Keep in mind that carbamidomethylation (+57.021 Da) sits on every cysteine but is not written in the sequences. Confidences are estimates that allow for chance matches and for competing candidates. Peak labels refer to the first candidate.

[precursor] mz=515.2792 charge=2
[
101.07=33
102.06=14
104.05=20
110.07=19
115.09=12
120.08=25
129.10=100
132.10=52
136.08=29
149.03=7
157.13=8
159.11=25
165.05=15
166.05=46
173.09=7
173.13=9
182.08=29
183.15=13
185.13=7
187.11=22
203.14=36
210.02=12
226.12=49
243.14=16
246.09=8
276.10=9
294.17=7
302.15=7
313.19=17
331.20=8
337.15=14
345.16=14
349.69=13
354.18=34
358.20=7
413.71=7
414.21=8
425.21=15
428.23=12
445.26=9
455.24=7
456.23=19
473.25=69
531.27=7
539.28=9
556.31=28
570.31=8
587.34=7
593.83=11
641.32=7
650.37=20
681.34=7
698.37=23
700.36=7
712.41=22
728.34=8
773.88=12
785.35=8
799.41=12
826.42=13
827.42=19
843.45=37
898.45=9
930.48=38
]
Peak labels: 132.10 is y1+ | 203.14 is y2+ | 331.20 is y3+ | 712.41 is y7+ | 843.45 is y8+ | 930.48 is y9+ | 187.11 is b2+ | 531.27 is b5+ | 827.42 is b8+ | 414.21 is b8++ | 185.13 is y2-H2O+ | 313.19 is y3-H2O+ | 826.42 is y8-NH3+ | 413.71 is y8-NH3++ | 159.11 is a2+ | 276.10 is int. SMG | 101.07 is imm(Q) | 104.05 is imm(M)
Best candidate: VSMGRPAQAL
Confidence: very high
PTMs: none | Molecular formula: C43H76N14O13S | Monoisotopic mass: 1028.5437 Da | Matched intensity: 32% | Backbone bonds with an ion: 7 of 9 | Protein match: G-protein-signaling modulator 1 (GPSM1, Q86YR5) | Location: 340-349 | Neutral mass: 1028.544 Da | Stretches of unproven order: G4-R5, P6-A7

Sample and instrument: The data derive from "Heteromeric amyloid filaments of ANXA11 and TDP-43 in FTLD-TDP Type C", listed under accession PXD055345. Sampled organism(s): Homo sapiens. Sample conditions: material: prefrontal cortex, sarkosyl-insoluble filament extract; clinical group: FTLD-TDP type C; extract: sarkosyl-insoluble, chymotrypsin digest; fraction: 2. Digestion protease: chymotrypsin. The spectra come from Q Exactive Plus, and fragmentation was by HCD.